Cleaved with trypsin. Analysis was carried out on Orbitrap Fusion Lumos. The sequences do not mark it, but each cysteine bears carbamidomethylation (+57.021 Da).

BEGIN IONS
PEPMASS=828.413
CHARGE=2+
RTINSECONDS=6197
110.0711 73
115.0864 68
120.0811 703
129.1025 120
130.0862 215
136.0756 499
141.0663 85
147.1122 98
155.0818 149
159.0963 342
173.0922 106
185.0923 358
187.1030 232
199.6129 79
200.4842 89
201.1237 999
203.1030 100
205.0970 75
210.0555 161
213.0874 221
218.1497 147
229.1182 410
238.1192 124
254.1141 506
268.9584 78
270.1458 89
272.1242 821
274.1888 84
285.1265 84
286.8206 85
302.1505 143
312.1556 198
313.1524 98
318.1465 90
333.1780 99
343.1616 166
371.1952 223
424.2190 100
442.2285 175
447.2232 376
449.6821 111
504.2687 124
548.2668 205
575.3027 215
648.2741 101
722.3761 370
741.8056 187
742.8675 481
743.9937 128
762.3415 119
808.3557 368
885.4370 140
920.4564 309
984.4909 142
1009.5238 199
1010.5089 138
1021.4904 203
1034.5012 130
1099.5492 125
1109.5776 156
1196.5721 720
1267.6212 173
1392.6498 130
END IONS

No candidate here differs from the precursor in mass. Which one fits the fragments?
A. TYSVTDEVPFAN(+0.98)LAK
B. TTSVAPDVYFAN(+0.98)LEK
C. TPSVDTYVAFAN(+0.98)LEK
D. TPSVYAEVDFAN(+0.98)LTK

TTSVAPDVYFAN(+0.98)LEK, option B. In terms of matched b and y ions, the counts are 2 for A, 10 for B, 4 for C and 2 for D.

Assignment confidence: fairly confident
What each peak is:
- 120.08: F immonium
- 129.10: y1-H2O
- 130.09: y1-NH3
- 136.08: Y immonium
- 147.11: y1
- 185.09: b2-H2O
- 203.10: b2
- 272.12: b3-H2O
- 312.16: int(PDV)
- 371.20: b4-H2O
- 442.23: b5-H2O
- 447.22: int(FAN(+0.98)L)
- 504.27: y4
- 575.30: y5
- 722.38: y6
- 885.44: y7
- 984.49: y8
- 1099.55: y9
- 1196.57: y10
- 1267.62: y11